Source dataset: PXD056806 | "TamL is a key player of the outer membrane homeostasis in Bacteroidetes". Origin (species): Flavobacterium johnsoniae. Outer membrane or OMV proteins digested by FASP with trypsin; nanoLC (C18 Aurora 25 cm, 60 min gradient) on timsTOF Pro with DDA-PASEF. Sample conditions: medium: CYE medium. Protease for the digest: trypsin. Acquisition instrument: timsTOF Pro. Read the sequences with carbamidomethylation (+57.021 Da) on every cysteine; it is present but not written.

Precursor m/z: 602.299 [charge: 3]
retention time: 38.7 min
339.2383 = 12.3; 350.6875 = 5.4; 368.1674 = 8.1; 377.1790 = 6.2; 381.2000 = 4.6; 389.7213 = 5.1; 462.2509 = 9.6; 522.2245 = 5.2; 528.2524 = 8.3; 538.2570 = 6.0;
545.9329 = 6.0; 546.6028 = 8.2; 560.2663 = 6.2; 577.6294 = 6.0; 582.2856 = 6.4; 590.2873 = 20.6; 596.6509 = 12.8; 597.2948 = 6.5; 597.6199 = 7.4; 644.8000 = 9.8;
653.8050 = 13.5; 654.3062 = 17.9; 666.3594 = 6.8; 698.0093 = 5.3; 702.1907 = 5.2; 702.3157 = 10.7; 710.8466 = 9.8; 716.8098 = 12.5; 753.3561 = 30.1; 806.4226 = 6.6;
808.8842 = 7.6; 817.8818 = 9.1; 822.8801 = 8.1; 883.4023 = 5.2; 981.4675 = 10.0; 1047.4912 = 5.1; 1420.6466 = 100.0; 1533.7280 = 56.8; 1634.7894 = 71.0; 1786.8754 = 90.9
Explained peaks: y5 (590.29), y6 (753.36), y6²⁺ (377.18), y8 (981.47), y11²⁺ (653.81), y12 (1420.65), y13 (1533.73), y14 (1634.79), y14²⁺ (817.88), b9²⁺ (462.25), y6-H2O²⁺ (368.17), y11-H2O²⁺ (644.80), y12-NH3²⁺ (702.32), y14-H2O²⁺ (808.88), b8-H2O (806.42), y11²⁺+i (654.31)
Candidate: GITINTSHVEYETANR
Conf.: secure
Modified residues: none | Explained intensity: 60% | Protein's organism: Flavobacterium johnsoniae | Measured neutral mass: 1803.875 Da | Order taken from the database: G1-I2, T6-H8, E12-R16